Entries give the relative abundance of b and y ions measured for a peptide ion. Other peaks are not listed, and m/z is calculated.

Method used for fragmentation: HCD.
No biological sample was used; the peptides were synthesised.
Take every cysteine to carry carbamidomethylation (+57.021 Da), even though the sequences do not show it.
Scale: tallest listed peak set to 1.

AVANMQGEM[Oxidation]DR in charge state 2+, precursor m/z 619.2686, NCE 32
<peaks>
    623.245 1.00 = y5
    171.113 0.74 = b2
    751.304 0.73 = y6
    1067.424 0.50 = y9
    882.344 0.43 = y7
    996.387 0.34 = y8
    312.126 0.23 = y5++
    242.150 0.21 = b3
    441.676 0.15 = y7++
    175.119 0.14 = y1
    356.193 0.13 = b4
    487.233 0.12 = b5
    437.181 0.11 = y3
    566.224 0.10 = y4
    290.146 0.07 = y2
    376.156 0.05 = y6++
    498.697 0.04 = y8++
    534.216 0.03 = y9++
</peaks>

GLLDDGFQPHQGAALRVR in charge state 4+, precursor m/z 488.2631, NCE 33
<peaks>
    552.823 1.00 = y10++
    718.897 0.17 = y13++
    504.297 0.15 = y9++
    616.852 0.11 = y11++
    776.411 0.11 = y14++
    833.924 0.11 = y15++
    171.113 0.10 = b2
    435.767 0.07 = y8++
    368.884 0.06 = y10+++
    175.119 0.05 = y1
    690.386 0.05 = y12++
    371.738 0.04 = y7++
    479.600 0.04 = y13+++
    556.285 0.04 = y15+++
    870.527 0.04 = y8
    336.533 0.03 = y9+++
    517.943 0.03 = y14+++
    742.468 0.03 = y7
    274.187 0.02 = y2
    284.197 0.02 = b3
</peaks>

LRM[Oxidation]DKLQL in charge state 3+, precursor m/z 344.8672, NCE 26
<peaks>
    532.255 1.00 = b4
    132.102 0.73 = y1
    387.221 0.72 = b6++
    330.679 0.40 = b5++
    660.350 0.37 = b5
    270.192 0.27 = b2
    451.250 0.27 = b7++
    460.255 0.09 = y7++
    209.118 0.07 = b3++
    266.631 0.07 = b4++
    417.228 0.06 = b3
    135.600 0.04 = b2++
</peaks>

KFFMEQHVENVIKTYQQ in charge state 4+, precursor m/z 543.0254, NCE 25
<peaks>
    695.335 1.00 = b11++
    645.800 0.94 = b10++
    147.076 0.85 = y1
    675.008 0.36 = b16+++
    751.877 0.28 = b12++
    667.341 0.27 = y5
    632.322 0.23 = b15+++
    588.779 0.10 = b9++
    524.258 0.08 = b8++
    780.425 0.08 = y6
    539.274 0.07 = y13+++
    474.723 0.04 = b7++
    948.440 0.04 = b7
    275.135 0.03 = y2
    577.968 0.03 = b14+++
    815.924 0.03 = b13++
    276.171 0.02 = b2
    390.716 0.02 = y6++
    554.280 0.02 = b4
    683.322 0.02 = b5
    501.587 0.01 = b12+++
    947.980 0.01 = b15++
</peaks>

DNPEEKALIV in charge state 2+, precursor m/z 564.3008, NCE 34
<peaks>
    230.077 1.00 = b2
    449.766 0.44 = y8++
    118.086 0.25 = y1
    231.170 0.25 = y2
    784.347 0.10 = b7
    897.431 0.10 = b8
    898.524 0.04 = y8
    585.215 0.03 = b5
    456.173 0.02 = b4
    801.472 0.02 = y7
    327.130 0.01 = b3
    392.677 0.01 = b7++
    713.310 0.01 = b6
</peaks>

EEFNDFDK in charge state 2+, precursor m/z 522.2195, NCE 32
<peaks>
    638.278 1.00 = y5
    785.346 0.97 = y6
    147.113 0.93 = y1
    524.235 0.70 = y4
    409.208 0.54 = y3
    262.140 0.46 = y2
    259.092 0.22 = b2
    393.177 0.14 = y6++
    914.389 0.08 = y7
</peaks>

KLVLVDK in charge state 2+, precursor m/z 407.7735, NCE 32
<peaks>
    262.140 1.00 = y2
    573.361 0.84 = y5
    686.445 0.68 = y6
    474.292 0.63 = y4
    361.208 0.61 = y3
    147.113 0.60 = y1
    454.339 0.14 = b4
    341.255 0.11 = b3
    242.186 0.09 = b2
    668.434 0.09 = b6
    553.407 0.07 = b5
</peaks>

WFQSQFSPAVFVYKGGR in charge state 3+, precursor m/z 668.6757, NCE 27
<peaks>
    771.907 1.00 = y14++
    835.936 0.87 = y15++
    664.362 0.80 = y12++
    590.827 0.51 = y11++
    547.311 0.49 = y10++
    334.155 0.36 = b2
    909.470 0.36 = y16++
    826.457 0.35 = y7
    728.391 0.33 = y13++
    1093.615 0.33 = y10
    580.320 0.22 = y5
    1180.647 0.20 = y11
    462.214 0.17 = b3
    679.389 0.14 = y6
    175.119 0.12 = y1
    413.732 0.10 = y7++
    1327.716 0.10 = y12
    289.162 0.08 = y3
    549.246 0.07 = b4
    677.304 0.07 = b5
    925.525 0.07 = y8
    417.257 0.06 = y4
    463.266 0.05 = y8++
    1079.495 0.05 = b9
    1178.563 0.04 = b10
    1542.806 0.04 = y14
    1325.631 0.03 = b11
    290.664 0.02 = y5++
</peaks>

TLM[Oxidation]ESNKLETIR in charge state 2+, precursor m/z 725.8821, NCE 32
<peaks>
    618.816 1.00 = y10++
    960.547 0.69 = y8
    1089.590 0.62 = y9
    631.377 0.51 = y5
    215.139 0.43 = b2
    175.119 0.41 = y1
    518.293 0.37 = y4
    873.515 0.33 = y7
    389.251 0.30 = y3
    759.472 0.23 = y6
    1236.625 0.21 = y10
    675.358 0.20 = y11++
    480.777 0.13 = y8++
    362.174 0.11 = b3
    288.203 0.10 = y2
    545.299 0.08 = y9++
    491.217 0.05 = b4
    1062.514 0.04 = b9
</peaks>

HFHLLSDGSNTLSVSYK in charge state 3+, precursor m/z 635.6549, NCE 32
<peaks>
    583.309 1.00 = y5
    535.278 0.77 = b4
    422.194 0.66 = b3
    696.393 0.66 = y6
    397.208 0.64 = y3
    147.113 0.39 = y1
    285.135 0.39 = b2
    797.440 0.39 = y7
    425.714 0.34 = b7++
    648.362 0.32 = b5
    268.142 0.31 = b4++
    454.225 0.29 = b8++
    911.483 0.29 = y8
    310.176 0.24 = y2
    554.762 0.22 = b10++
    496.277 0.21 = y4
    1257.596 0.21 = y12
    368.200 0.20 = b6++
    324.684 0.19 = b5++
    605.286 0.15 = b11++
    1055.537 0.14 = y10
    907.442 0.13 = b8
    994.474 0.13 = b9
    211.600 0.12 = b3++
    850.421 0.12 = b7
    1170.564 0.11 = y11
    998.515 0.10 = y9
    497.741 0.09 = b9++
    735.394 0.09 = b6
    1108.517 0.08 = b10
    399.224 0.06 = y7++
</peaks>

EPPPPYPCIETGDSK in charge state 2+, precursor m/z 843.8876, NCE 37
<peaks>
    1006.451 1.00 = y9
    682.314 0.63 = y12++
    234.145 0.50 = y2
    1363.620 0.44 = y12
    1266.567 0.35 = y11
    507.241 0.29 = y5
    227.103 0.26 = b2
    636.284 0.20 = y6
    503.729 0.19 = y9++
    1169.514 0.17 = y10
    749.368 0.16 = y7
    324.155 0.15 = b3
    147.113 0.14 = y1
    1460.673 0.13 = y13
    909.398 0.12 = y8
    406.193 0.11 = y4
    585.261 0.09 = y10++
    730.840 0.09 = y13++
    349.172 0.05 = y3
    633.787 0.04 = y11++
    421.208 0.02 = b4
    779.366 0.02 = y14++
</peaks>

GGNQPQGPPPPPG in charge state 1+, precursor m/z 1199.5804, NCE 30
<peaks>
    464.250 1.00 = y5
    561.303 0.94 = y6
    367.198 0.83 = y4
    843.436 0.53 = y9
    270.145 0.31 = y3
    736.337 0.23 = b8
    618.325 0.19 = y7
    833.390 0.18 = b9
    930.443 0.13 = b10
    1027.496 0.10 = b11
    357.152 0.09 = b4
    639.284 0.07 = b7
    173.092 0.06 = y2
</peaks>

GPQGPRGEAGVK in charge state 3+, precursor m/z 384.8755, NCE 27
<peaks>
    435.743 1.00 = y9++
    499.773 0.73 = y10++
    147.113 0.27 = y1
    155.081 0.21 = b2
    407.233 0.10 = y8++
    374.240 0.06 = y4
    907.438 0.06 = b10
    548.299 0.05 = y11++
    246.181 0.03 = y2
    283.140 0.03 = b3
    303.203 0.03 = y3
    425.712 0.03 = b9++
    850.417 0.03 = b9
    340.162 0.02 = b4
    560.304 0.01 = y6
</peaks>